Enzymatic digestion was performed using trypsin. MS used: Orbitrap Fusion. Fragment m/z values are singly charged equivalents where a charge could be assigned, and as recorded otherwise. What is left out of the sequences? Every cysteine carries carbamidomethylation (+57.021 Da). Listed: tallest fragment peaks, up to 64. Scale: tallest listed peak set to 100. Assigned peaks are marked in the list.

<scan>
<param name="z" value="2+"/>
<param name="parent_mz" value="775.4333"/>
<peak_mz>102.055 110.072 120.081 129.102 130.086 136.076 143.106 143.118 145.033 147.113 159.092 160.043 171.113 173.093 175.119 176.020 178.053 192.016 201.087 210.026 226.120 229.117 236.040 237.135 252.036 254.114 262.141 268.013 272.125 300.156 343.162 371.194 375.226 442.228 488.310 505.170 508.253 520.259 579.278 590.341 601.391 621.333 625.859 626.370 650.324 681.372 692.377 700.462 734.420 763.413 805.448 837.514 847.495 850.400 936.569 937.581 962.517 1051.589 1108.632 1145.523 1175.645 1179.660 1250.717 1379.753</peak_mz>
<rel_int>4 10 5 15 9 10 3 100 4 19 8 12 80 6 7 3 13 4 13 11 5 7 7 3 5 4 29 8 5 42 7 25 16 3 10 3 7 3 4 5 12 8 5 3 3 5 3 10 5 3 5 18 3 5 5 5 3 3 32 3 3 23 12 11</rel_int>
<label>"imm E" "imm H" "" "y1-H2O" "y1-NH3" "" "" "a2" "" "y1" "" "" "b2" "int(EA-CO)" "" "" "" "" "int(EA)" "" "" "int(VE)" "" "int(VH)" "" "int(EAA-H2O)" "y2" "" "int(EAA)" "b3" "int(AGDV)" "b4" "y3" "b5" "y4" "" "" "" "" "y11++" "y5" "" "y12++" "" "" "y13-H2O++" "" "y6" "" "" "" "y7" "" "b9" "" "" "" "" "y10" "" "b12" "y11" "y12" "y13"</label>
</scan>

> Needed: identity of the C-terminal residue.
K (lysine).

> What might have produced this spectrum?
AVEAAGDVHVLLLDK
Posterior probability: 0.99